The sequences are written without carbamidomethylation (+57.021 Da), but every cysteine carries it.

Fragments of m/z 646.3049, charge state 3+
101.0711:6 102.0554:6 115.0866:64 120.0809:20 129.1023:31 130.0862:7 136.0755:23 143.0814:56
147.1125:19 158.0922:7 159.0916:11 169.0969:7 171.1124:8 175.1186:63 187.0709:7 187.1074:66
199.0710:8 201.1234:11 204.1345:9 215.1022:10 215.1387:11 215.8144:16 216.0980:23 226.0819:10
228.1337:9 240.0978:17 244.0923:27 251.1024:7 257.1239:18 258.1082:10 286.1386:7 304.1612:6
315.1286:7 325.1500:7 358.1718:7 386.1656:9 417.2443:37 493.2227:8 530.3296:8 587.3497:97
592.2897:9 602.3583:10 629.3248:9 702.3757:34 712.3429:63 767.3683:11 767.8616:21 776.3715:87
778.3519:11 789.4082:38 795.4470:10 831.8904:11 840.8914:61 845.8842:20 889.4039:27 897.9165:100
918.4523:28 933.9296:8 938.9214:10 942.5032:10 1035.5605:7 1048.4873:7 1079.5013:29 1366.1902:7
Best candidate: AANEQGRYEESDGLLER - 99%
Mods: none
Calculated monoisotopic mass: 1935.8922 Da
Explained intensity: 71%
Backbone bonds with an ion: 12 of 16
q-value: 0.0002
Order taken from the database: G6-E9
Peak labels:
* 101.0711 = Q immonium
* 102.0554 = E immonium
* 115.0866 = a2
* 136.0755 = Y immonium
* 143.0814 = b2
* 158.0922 = y1-NH3
* 171.1124 = internal GL
* 175.1186 = y1
* 216.0980 = internal NE-CO
* 226.0819 = internal NE-H2O
* 240.0978 = b3-NH3
* 244.0923 = internal NE
* 257.1239 = b3
* 258.1082 = internal EQ
* 286.1386 = internal DGL
* 304.1612 = y2
* 315.1286 = internal ANE
* 358.1718 = a4
* 386.1656 = b4
* 417.2443 = y3
* 530.3296 = y4
* 587.3497 = y5
* 702.3757 = y6
* 712.3429 = y12(2+)
* 767.3683 = y13-H2O(2+)
* 767.8616 = y13-NH3(2+)
* 776.3715 = y13(2+)
* 789.4082 = y7
* 831.8904 = y14-H2O(2+)
* 840.8914 = y14(2+)
* 889.4039 = y15-NH3(2+)
* 897.9165 = y15(2+)
* 918.4523 = y8

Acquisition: Digestion of the proteins employed trypsin. Data acquired on Q Exactive HF.